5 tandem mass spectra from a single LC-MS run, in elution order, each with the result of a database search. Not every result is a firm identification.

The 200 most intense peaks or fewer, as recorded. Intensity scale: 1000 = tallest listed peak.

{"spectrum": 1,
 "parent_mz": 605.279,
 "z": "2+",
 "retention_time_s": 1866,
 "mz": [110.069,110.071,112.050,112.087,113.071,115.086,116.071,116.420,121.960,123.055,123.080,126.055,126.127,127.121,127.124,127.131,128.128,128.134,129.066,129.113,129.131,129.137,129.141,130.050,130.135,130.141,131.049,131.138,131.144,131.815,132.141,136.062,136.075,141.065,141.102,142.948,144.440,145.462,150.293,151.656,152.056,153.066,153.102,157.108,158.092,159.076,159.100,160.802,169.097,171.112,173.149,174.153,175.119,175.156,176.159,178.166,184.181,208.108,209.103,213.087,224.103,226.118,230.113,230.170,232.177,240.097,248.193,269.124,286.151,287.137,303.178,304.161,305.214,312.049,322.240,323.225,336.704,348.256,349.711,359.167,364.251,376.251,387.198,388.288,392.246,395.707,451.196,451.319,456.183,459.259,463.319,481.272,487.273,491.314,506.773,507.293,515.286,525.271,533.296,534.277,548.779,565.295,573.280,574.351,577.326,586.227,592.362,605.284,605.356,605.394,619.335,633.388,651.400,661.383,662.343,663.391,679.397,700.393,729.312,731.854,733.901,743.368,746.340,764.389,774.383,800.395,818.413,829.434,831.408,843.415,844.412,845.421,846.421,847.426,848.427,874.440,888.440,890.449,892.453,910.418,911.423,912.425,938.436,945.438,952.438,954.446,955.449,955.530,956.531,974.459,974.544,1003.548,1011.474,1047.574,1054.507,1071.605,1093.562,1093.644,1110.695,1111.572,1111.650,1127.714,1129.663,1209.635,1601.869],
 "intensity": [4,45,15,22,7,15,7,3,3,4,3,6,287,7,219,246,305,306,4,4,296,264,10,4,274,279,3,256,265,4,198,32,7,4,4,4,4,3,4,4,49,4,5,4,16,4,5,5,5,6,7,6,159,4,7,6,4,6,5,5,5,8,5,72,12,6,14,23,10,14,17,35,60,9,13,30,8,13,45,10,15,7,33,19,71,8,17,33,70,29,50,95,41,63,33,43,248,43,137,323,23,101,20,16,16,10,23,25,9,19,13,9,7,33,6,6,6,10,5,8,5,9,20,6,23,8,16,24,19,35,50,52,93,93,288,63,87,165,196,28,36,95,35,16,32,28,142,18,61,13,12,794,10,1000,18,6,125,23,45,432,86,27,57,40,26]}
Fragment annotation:
  175.12 y1
  304.16 y2
  451.20 y3
  392.25 b1
  491.31 b2
  592.36 b3
  157.11 y1-H2O
  158.09 y1-NH3
  286.15 y2-H2O
  287.14 y2-NH3
  387.20 y3-CH4SO
  574.35 b3-H2O
  661.38 b4-H3PO4
  364.25 a1
  463.32 a2
  573.28 p-CH4SO(2+)
  112.09 immonium R-NH3
  129.11 immonium R
  305.21 intact tag
  126.13 reporter ion
  127.12 reporter ion
  127.12 reporter ion
  127.13 reporter ion
  128.13 reporter ion
  128.13 reporter ion
  129.13 reporter ion
  129.14 reporter ion
  129.14 reporter ion
  130.14 reporter ion
  130.14 reporter ion
  131.14 reporter ion
  131.14 reporter ion
  132.14 reporter ion
Best hit: (tmtpro)-SVTS(ph)M(ox)ER - fairly confident, 85%
Calculated mass: 1208.5433 Da | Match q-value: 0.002 | Species: Mus musculus

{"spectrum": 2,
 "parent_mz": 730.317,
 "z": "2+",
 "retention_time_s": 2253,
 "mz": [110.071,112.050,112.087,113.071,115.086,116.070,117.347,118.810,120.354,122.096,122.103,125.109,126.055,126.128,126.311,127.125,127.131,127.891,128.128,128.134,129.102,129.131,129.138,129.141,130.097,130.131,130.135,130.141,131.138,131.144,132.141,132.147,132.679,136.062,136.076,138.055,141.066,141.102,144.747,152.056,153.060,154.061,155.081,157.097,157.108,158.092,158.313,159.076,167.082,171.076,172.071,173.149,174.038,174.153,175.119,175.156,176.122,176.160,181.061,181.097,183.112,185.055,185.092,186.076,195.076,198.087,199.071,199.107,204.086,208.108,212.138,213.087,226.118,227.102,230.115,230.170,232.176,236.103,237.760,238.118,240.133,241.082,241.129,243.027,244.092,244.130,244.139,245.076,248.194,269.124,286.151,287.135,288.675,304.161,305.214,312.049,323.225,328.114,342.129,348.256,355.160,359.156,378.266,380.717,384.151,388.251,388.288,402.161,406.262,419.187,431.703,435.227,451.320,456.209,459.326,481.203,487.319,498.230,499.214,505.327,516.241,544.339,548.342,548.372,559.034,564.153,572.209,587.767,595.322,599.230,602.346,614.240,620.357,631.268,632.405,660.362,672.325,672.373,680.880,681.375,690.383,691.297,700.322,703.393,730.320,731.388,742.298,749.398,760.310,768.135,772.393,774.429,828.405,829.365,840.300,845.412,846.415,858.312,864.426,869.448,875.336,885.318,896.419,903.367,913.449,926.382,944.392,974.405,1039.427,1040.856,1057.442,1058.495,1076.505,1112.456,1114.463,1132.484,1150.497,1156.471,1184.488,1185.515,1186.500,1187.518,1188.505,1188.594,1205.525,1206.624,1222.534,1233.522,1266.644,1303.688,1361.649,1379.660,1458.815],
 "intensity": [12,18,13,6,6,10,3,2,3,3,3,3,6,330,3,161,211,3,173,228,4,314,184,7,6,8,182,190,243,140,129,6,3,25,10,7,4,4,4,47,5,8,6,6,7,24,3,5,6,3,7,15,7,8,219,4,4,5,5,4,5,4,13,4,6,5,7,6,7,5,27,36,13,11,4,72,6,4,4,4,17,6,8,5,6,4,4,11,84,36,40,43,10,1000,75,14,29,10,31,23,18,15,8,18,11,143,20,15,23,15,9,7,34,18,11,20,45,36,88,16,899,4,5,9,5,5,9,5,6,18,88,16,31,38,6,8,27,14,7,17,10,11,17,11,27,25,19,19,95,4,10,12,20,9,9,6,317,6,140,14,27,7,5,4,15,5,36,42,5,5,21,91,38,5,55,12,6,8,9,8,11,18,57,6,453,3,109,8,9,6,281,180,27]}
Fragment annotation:
  175.12 y1
  304.16 y2
  419.19 y3
  516.24 y4
  631.27 y5
  760.31 y6
  875.34 y7
  974.41 y8
  700.32 b3
  829.37 b4
  944.39 b5
  1156.47 b7
  157.11 y1-H2O
  158.09 y1-NH3
  286.15 y2-H2O
  287.14 y2-NH3
  402.16 y3-NH3
  498.23 y4-H2O
  499.21 y4-NH3
  614.24 y5-NH3
  742.30 y6-H2O
  858.31 y7-NH3
  487.32 b2-H3PO4
  602.35 b3-H3PO4
  846.42 b5-H3PO4
  926.38 b5-H2O
  1058.50 b7-H3PO4
  672.33 a3
  730.32 p(2+)
  185.09 internal DP-CO
  213.09 internal DP
  245.08 internal DE
  328.11 internal DPD
  342.13 internal EDP
  112.09 immonium R-NH3
  305.21 intact tag
  126.13 reporter ion
  127.13 reporter ion
  127.13 reporter ion
  128.13 reporter ion
  128.13 reporter ion
  129.13 reporter ion
  129.14 reporter ion
  129.14 reporter ion
  130.13 reporter ion
  130.14 reporter ion
  130.14 reporter ion
  131.14 reporter ion
  131.14 reporter ion
  132.14 reporter ion
  132.15 reporter ion
  176.12 y1+i
Best hit: (tmtpro)-T(ph)VDEDPDER - confident, 99%
Calculated mass: 1458.6200 Da | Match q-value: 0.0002

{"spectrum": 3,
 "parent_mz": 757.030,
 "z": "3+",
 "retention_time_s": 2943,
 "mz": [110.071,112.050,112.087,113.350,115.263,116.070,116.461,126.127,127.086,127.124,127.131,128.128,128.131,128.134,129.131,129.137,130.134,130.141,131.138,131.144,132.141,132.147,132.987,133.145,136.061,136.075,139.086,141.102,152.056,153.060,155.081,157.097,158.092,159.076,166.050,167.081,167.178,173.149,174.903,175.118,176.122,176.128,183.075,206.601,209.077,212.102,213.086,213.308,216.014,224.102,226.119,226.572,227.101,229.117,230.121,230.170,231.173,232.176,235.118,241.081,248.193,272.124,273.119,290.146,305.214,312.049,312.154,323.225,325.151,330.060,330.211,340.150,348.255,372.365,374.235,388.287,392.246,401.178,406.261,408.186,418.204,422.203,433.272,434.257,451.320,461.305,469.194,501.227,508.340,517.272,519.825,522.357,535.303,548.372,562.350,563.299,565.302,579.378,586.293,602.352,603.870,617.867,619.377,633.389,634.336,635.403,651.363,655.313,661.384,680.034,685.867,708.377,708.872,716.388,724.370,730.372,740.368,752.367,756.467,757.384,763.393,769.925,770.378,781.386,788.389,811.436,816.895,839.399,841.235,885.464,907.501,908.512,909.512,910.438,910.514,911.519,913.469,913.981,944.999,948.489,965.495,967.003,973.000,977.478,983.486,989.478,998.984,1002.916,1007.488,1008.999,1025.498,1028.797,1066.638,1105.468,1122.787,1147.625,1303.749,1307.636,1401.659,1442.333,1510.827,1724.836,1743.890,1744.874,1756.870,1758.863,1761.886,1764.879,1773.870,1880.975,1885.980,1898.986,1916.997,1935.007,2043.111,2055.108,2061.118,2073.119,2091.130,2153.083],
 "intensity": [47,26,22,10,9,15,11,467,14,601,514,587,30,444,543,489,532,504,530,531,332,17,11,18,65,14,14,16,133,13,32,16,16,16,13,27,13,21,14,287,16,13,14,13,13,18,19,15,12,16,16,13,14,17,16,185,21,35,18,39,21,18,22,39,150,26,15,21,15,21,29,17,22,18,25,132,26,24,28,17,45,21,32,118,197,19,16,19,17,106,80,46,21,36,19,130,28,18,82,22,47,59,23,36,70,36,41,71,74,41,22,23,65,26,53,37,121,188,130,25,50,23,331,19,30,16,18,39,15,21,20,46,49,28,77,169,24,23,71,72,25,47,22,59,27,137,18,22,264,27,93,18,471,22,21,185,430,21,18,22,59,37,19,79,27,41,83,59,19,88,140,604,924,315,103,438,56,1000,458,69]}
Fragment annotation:
  175.12 y1
  290.15 y2
  418.20 y3
  517.27 y4
  434.26 b1
  563.30 b2
  634.34 b3
  1066.64 b4
  617.87 b6(2+)
  158.09 y1-NH3
  273.12 y2-NH3
  401.18 y3-NH3
  586.29 y5-H3PO4
  770.38 y7-H3PO4
  469.19 y8-H3PO4(2+)
  1105.47 y10-H3PO4
  1303.75 b7-H3PO4
  406.26 a1
  535.30 a2
  724.37 p-H3PO4(3+)
  633.39 internal EAK(tmtpro)
  112.09 immonium R-NH3
  305.21 intact tag
  126.13 reporter ion
  127.12 reporter ion
  127.13 reporter ion
  128.13 reporter ion
  128.13 reporter ion
  128.13 reporter ion
  129.13 reporter ion
  129.14 reporter ion
  130.13 reporter ion
  130.14 reporter ion
  131.14 reporter ion
  131.14 reporter ion
  132.14 reporter ion
  132.15 reporter ion
  133.15 reporter ion
  176.12 y1+i
Best hit: (tmtpro)-EEAK(tmtpro)PAS(ph)PSS(ph)VQDR - leaning, 80% / (tmtpro)-EEAK(tmtpro)PAS(ph)PS(ph)SVQDR - doubtful, 15%
Species: Mus musculus

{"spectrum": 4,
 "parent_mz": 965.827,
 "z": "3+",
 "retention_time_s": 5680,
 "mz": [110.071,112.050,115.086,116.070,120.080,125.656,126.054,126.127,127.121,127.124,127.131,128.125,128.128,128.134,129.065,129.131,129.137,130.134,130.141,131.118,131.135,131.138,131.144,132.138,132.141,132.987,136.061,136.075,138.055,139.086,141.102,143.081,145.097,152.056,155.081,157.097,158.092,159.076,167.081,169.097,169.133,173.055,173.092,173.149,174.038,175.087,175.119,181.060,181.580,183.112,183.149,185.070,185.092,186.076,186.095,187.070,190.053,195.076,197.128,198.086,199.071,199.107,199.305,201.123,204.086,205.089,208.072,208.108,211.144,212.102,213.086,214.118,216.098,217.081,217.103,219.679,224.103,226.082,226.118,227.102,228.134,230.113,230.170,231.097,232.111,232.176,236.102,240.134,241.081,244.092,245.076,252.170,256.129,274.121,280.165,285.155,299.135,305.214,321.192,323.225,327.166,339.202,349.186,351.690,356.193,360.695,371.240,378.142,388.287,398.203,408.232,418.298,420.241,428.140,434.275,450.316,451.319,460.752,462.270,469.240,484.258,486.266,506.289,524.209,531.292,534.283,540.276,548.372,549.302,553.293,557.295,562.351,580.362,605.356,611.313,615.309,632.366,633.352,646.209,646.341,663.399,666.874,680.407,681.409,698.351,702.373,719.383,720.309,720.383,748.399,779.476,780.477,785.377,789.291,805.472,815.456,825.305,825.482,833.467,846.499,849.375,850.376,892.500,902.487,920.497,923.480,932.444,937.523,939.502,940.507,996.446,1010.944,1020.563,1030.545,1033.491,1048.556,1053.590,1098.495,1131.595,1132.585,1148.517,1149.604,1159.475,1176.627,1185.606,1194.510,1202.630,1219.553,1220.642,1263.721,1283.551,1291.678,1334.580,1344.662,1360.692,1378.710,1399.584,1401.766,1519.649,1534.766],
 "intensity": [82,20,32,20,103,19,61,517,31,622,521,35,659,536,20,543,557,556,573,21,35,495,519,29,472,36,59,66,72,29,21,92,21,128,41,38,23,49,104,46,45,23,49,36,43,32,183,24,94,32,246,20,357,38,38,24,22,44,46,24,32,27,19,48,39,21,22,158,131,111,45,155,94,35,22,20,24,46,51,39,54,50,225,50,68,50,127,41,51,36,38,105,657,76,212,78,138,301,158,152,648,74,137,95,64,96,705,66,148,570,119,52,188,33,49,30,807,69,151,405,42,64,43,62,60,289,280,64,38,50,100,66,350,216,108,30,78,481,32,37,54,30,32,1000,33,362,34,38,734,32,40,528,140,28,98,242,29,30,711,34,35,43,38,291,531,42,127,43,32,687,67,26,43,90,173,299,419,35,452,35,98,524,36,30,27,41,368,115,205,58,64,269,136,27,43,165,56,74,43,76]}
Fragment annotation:
  451.32 y1
  580.36 y2
  681.41 y3
  780.48 y4
  940.51 y5
  1053.59 y6
  1263.72 y8
  632.37 y8(2+)
  420.24 b1
  534.28 b2
  633.35 b3
  720.38 b4
  833.47 b5
  920.50 b6
  1048.56 b7
  1149.60 b8
  1220.64 b9
  1291.68 b10
  1378.71 b11
  562.35 y2-H2O
  663.40 y3-H2O
  923.48 y5-NH3
  666.87 y9-H3PO4(2+)
  939.50 y15-H3PO4(2+)
  702.37 b4-H2O
  815.46 b5-H2O
  902.49 b6-H2O
  1030.55 b7-H2O
  1131.60 b8-H2O
  1202.63 b9-H2O
  1360.69 b11-H2O
  1534.77 b13-H3PO4
  506.29 a2
  605.36 a3
  805.47 a5
  892.50 a6
  1020.56 a7
  115.09 internal AA-CO
  143.08 internal AA
  145.10 internal TA-CO
  155.08 internal TA-H2O
  159.08 internal AS
  173.09 internal TA
  183.11 internal SL-H2O
  183.15 internal PI-CO
  198.09 internal SQ-H2O
  201.12 internal SL
  211.14 internal PI
  212.10 internal QT-H2O
  213.09 internal TE-H2O
  214.12 internal NV
  216.10 internal SQ
  230.11 internal QT
  231.10 internal TE
  274.12 internal LC(cam)
  378.14 internal S(ph)PI
  484.26 internal PILC(cam)
  305.21 intact tag
  126.13 reporter ion
  127.12 reporter ion
  127.12 reporter ion
  127.13 reporter ion
  128.13 reporter ion
  128.13 reporter ion
  128.13 reporter ion
  129.13 reporter ion
  129.14 reporter ion
  130.13 reporter ion
  130.14 reporter ion
  131.14 reporter ion
  131.14 reporter ion
  131.14 reporter ion
  132.14 reporter ion
  132.14 reporter ion
  217.10 internal SQ+i
Best hit: (tmtpro)-DNVSLSQTAASSS(ph)PILC(cam)VTEK(tmtpro) - leaning, 80% / (tmtpro)-DNVSLSQTAASS(ph)SPILC(cam)VTEK(tmtpro) - doubtful, 15%

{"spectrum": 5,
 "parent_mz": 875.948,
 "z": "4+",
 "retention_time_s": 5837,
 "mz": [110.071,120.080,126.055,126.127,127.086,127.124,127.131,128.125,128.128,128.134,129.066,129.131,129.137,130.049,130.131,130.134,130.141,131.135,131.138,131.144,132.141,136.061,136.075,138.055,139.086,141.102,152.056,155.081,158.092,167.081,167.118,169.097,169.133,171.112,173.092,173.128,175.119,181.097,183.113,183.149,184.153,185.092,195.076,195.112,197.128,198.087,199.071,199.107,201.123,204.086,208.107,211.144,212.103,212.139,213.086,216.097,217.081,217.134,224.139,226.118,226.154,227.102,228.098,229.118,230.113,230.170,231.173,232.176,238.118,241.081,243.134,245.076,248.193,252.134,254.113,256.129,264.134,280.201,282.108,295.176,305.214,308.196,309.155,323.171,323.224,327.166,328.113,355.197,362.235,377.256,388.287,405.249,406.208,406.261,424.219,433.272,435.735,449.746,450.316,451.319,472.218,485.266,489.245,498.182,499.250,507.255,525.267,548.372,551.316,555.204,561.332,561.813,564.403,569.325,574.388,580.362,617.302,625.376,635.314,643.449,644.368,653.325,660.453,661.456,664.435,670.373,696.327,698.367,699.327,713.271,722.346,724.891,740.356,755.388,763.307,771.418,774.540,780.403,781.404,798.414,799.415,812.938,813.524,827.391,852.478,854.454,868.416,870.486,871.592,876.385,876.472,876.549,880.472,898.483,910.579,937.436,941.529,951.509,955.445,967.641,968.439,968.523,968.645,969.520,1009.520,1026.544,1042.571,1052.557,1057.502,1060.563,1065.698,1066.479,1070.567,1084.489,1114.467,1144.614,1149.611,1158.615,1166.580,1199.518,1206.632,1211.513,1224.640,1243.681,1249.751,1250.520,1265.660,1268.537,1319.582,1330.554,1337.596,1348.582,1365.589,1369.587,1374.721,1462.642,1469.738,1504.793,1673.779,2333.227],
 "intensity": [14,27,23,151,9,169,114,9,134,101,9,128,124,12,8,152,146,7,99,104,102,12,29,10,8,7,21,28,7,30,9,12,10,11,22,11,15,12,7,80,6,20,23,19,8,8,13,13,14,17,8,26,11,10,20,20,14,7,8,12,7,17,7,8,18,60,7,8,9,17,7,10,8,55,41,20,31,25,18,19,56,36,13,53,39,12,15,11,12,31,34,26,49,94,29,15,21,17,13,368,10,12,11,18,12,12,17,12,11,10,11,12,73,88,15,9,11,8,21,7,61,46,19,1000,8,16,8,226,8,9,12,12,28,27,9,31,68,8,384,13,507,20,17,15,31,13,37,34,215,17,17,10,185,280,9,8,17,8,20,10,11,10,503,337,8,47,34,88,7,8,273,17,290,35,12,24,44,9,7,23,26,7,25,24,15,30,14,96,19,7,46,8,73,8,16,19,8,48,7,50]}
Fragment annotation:
  451.32 y1
  564.40 y2
  661.46 y3
  774.54 y4
  871.59 y5
  968.65 y6
  1065.70 y7
  406.26 b1
  569.33 b2
  698.37 b3
  799.42 b4
  898.48 b5
  969.52 b6
  1070.57 b7
  1224.64 b9
  643.45 y3-H2O
  1249.75 y9-H3PO4
  625.38 y9-H3PO4(2+)
  2333.23 y20-H3PO4
  551.32 b2-H2O
  781.40 b4-H2O
  880.47 b5-H2O
  951.51 b6-H2O
  1052.56 b7-H2O
  1149.61 b8-H2O
  1206.63 b9-H2O
  1374.72 b11-H2O
  670.37 a3
  771.42 a4
  870.49 a5
  941.53 a6
  1042.57 a7
  127.09 internal PG-CO
  141.10 internal PA-CO
  155.08 internal PG
  167.12 internal PP-CO
  169.10 internal PA
  171.11 internal VA
  173.09 internal AT
  173.13 internal TV-CO
  181.10 internal TP-H2O
  183.11 internal TV-H2O
  183.15 internal PL-CO
  195.11 internal PP
  198.09 internal QS-H2O
  199.07 internal SE-H2O
  199.11 internal TP
  201.12 internal TV
  211.14 internal PL
  212.10 internal TQ-H2O
  216.10 internal QS
  217.08 internal SE
  226.12 internal GPA
  230.11 internal TQ
  238.12 internal TPG-H2O
  245.08 internal ED
  252.13 internal PGP
  256.13 internal TPG
  308.20 internal PPL
  323.17 internal PGPA
  327.17 internal ATPG
  405.25 internal PPPL
  424.22 internal PGPAT
  499.25 internal PATTQ
  525.27 internal PGPATT
  136.08 immonium Y
  305.21 intact tag
  126.13 reporter ion
  127.12 reporter ion
  127.13 reporter ion
  128.13 reporter ion
  128.13 reporter ion
  128.13 reporter ion
  129.13 reporter ion
  129.14 reporter ion
  130.13 reporter ion
  130.13 reporter ion
  130.14 reporter ion
  131.14 reporter ion
  131.14 reporter ion
  131.14 reporter ion
  132.14 reporter ion
  184.15 internal PL-CO+i
Best hit: (tmtpro)-TYETVATPGPATTQSQSEDS(ph)PPPLPIK(tmtpro) - leaning, 75% / (tmtpro)-TYETVATPGPATTQSQS(ph)EDSPPPLPIK(tmtpro) - doubtful, 5% / (tmtpro)-TYETVATPGPATTQS(ph)QSEDSPPPLPIK(tmtpro) - doubtful, 5%
Species: Mus musculus

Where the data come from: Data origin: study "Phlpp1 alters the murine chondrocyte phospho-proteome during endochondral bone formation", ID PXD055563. Species sampled: Mus musculus. Enzyme: trypsin. Instrument for these spectra: Orbitrap Fusion Lumos.